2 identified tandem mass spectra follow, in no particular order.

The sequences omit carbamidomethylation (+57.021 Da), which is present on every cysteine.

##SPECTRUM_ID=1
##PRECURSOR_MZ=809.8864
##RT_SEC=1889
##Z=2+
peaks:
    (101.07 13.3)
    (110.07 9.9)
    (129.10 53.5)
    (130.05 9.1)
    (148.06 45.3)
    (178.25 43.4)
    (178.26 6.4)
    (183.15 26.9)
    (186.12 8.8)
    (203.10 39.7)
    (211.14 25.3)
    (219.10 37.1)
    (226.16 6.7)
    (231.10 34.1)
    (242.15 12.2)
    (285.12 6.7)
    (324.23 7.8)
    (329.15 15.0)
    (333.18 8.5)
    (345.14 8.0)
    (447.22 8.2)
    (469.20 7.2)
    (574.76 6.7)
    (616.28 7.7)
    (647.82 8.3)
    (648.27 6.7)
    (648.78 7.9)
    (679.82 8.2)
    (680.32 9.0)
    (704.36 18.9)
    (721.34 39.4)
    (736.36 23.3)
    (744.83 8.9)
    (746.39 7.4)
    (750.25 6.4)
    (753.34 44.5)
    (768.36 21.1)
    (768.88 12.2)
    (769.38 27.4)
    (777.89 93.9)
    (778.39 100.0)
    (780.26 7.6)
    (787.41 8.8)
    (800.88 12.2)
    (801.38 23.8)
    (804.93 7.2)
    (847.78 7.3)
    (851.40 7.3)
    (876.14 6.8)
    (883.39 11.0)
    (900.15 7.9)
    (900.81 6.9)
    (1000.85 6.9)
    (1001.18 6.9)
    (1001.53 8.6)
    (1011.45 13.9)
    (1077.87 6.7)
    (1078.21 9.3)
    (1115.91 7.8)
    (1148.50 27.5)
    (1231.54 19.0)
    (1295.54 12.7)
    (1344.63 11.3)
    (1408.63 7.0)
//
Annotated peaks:
m/z 148.06: y1 +E
m/z 333.18: y3 +GK
m/z 447.22: y4 +N
m/z 746.39: y6 +WL
m/z 883.39: y7 +D[+21.9819]
m/z 1011.45: y8 +Q
m/z 1148.50: y9 +H
m/z 574.76: y9++
m/z 1295.54: y10 +M[+15.9949]
m/z 648.27: y10++
m/z 1408.63: y11 +I
m/z 753.34: y12++ +P
m/z 211.14: b2 +LP
m/z 324.23: b3 +I
m/z 736.36: b12++
m/z 130.05: y1-H2O
m/z 1231.54: y10-CH4SO
m/z 616.28: y10-CH4SO++
m/z 1344.63: y11-CH4SO
m/z 721.34: y12-CH4SO++
m/z 744.83: y12-NH3++
m/z 183.15: a2
m/z 777.89: precursor-CH4SO++
m/z 800.88: precursor-H2O++
m/z 801.38: precursor-NH3++
m/z 101.07: imm. Q
m/z 110.07: imm. H
m/z 648.78: y10++ M+1
m/z 778.39: precursor-CH4SO++ M+1
Matches:
* LPIM[+15.9949]HQDWLNGKE, carrying a sodium ion in place of a proton (+21.982 Da) at an undetermined site (fairly confident)
Precursor neutral mass: 1617.758 Da

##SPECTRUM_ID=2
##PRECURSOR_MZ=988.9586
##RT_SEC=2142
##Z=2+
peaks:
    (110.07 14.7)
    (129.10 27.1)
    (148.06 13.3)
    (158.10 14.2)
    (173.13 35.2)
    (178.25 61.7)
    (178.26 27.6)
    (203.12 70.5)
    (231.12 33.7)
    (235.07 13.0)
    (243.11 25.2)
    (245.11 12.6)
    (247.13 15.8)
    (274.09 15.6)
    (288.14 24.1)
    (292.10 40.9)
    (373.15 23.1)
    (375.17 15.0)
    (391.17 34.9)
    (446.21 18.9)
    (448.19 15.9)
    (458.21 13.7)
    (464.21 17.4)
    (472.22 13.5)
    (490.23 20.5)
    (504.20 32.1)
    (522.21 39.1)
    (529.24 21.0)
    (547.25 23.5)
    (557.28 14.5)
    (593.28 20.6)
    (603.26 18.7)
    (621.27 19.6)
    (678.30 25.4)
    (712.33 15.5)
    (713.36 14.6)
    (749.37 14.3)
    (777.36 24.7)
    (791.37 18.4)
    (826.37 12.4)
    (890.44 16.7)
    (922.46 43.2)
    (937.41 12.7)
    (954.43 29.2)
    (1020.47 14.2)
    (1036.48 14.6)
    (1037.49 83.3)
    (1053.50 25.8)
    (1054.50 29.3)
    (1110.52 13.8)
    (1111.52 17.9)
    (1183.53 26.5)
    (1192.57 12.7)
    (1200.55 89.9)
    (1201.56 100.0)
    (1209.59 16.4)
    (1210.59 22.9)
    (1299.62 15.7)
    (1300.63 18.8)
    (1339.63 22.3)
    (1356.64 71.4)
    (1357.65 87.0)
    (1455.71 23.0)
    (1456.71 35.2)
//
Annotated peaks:
m/z 148.06: y1 +E
m/z 247.13: y2 +V
m/z 922.46: y8
m/z 1037.49: y9 +N[+0.9840]
m/z 1200.55: y10 +Y
m/z 1299.62: y11 +V
m/z 1356.64: y12 +G
m/z 1455.71: y13 +V
m/z 231.12: b2 +MV
m/z 288.14: b3 +G
m/z 375.17: b4 +S
m/z 522.21: b5 +M[+15.9949]
m/z 621.27: b6 +V
m/z 678.30: b7 +G
m/z 777.36: b8 +V
m/z 1020.47: y9-NH3
m/z 1183.53: y10-NH3
m/z 1339.63: y12-NH3
m/z 458.21: b5-CH4SO
m/z 504.20: b5-H2O
m/z 557.28: b6-CH4SO
m/z 603.26: b6-H2O
m/z 713.36: b8-CH4SO
m/z 203.12: a2
m/z 593.28: a6
m/z 749.37: a8
m/z 235.07: internal SM[+15.9949]
m/z 243.11: internal NQ
m/z 274.09: internal GSM[+15.9949]-H2O
m/z 292.10: internal GSM[+15.9949]
m/z 391.17: internal VGSM[+15.9949]
m/z 464.21: internal YN[+0.9840]GK
m/z 1201.56: y10 M+1
m/z 1300.63: y11 M+1
m/z 1357.65: y12 M+1
m/z 1456.71: y13 M+1
Matches:
* MVGSM[+15.9949]VGVYN[+0.9840]GKTFNQVE (fairly confident)
* MVGSM[+15.9949]VGVYNGKTFN[+0.9840]QVE (doubtful)
The peaks do not settle the modification site.
Mass error: +0.4 ppm
Explained intensity: 67%
Cleavages seen: 11 of 17
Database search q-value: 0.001
Protein match: Small ribosomal subunit protein uS19 (RPS15, P62841)
Protein's organism: Homo sapiens
Precursor neutral mass: 1975.903 Da

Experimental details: The sample is from Homo sapiens. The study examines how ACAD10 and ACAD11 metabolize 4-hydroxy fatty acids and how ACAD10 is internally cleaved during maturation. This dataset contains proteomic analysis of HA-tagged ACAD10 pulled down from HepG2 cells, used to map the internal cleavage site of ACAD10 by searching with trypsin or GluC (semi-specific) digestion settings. Sample conditions: material: cell lysate affinity pull-down; extract: anti-HA pull-down. The digestion used Glu-C. Instrument: Orbitrap Fusion Lumos, HCD.